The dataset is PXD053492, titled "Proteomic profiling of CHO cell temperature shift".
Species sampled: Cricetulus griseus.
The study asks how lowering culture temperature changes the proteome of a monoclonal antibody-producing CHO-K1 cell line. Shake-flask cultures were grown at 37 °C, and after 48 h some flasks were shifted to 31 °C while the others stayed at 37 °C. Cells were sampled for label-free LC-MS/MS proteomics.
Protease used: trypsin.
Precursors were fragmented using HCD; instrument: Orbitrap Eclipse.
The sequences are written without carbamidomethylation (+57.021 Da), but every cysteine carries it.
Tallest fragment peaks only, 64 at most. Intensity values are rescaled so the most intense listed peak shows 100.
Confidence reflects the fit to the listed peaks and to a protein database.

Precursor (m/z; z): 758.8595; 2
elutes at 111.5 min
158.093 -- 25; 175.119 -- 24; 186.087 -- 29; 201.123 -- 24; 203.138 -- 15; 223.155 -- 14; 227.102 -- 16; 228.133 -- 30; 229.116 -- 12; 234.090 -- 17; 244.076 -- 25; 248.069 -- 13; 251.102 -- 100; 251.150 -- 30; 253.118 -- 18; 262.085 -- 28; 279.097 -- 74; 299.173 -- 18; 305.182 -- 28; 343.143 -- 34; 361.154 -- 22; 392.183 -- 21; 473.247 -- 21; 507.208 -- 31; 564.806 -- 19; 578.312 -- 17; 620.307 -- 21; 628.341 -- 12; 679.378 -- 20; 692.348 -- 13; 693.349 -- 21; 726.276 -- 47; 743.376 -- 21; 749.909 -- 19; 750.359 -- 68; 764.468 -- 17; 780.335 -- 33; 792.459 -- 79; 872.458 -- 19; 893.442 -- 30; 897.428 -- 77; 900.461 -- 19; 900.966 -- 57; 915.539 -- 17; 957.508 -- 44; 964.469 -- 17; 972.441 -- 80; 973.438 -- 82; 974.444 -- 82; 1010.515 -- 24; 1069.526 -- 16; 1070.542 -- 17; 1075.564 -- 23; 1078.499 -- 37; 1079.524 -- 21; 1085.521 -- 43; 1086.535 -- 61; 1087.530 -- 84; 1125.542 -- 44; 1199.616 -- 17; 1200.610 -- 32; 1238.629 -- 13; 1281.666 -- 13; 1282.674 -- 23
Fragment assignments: [(305.182, "y3"), (578.312, "y6"), (693.349, "y7"), (750.359, "y8"), (897.428, "y9"), (1010.515, "y10"), (1125.542, "y11"), (1238.629, "y12"), (279.097, "b2"), (392.183, "b3"), (507.208, "b4"), (692.348, "y13-H2O²⁺"), (251.102, "a2")]
Best candidate: DYLDLFGDSSVTGK (confidence 0.99)
Modified residues: none
Monoisotopic mass: 1515.7093 Da
Precursor error: -3.2 ppm
Backbone bonds with an ion: 8 of 13
Protein's organism: Cricetulus griseus
Neutral mass: 1515.704 Da
Order not fixed by the main ion series: D1-Y2, S9-V11, T12-K14